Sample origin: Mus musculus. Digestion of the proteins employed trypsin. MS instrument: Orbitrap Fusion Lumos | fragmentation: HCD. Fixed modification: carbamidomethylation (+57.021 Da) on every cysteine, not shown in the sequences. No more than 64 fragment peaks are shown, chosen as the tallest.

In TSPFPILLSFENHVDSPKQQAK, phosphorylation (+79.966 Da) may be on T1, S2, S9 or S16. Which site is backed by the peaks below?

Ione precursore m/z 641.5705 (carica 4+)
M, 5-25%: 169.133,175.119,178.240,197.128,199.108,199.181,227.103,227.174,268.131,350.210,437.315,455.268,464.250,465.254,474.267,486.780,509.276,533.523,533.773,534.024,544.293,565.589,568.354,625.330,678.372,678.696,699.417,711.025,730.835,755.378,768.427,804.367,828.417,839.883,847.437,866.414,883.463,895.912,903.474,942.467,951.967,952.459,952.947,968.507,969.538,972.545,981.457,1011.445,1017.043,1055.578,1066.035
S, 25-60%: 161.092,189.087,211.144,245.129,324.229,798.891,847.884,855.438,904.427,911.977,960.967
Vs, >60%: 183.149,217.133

The modification resides on S16; written in full, TSPFPILLSFENHVDS(+79.97)PKQQAK. The observation of y12++ at 730.835, y13++ at 804.367 and y7+ at 866.414 is consistent with S16 and inconsistent with S9. Take y14++ at 847.884, y15++ at 904.427 and y16++ at 960.967: this evidence fits S16 and not S2. It is S16, and not T1, that fits y14++ at 847.884, y15++ at 904.427 and y16++ at 960.967.

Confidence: very strong
Marked peaks:
a2+	161.09
internal-PI-CO	183.15
b2+	189.09
internal-IL-CO	199.18
internal-PI	211.14
internal-PF-CO	217.13
internal-IL	227.17
internal-PF	245.13
b3-H2O+	268.13
internal-PIL	324.23
y6++	350.21
internal-PILL	437.32
internal-PFPI	455.27
y4+	474.27
y14+++	565.59
internal-PFPIL	568.35
b6-H2O+	625.33
y6+	699.42
y18+++	711.03
y12++	730.84
y13-H3PO4++	755.38
y7-H3PO4+	768.43
y14-H3PO4++	798.89
y13++	804.37
y14++	847.88
y15-H3PO4++	855.44
y7+	866.41
y8-H3PO4+	883.46
y15-NH3++	895.91
y15++	904.43
y16-H3PO4++	911.98
y16-H2O++	951.97
y16-NH3++	952.46
y16++	960.97
y17-H3PO4++	968.51
y8+	981.46
y18-H3PO4++	1017.04
y18++	1066.04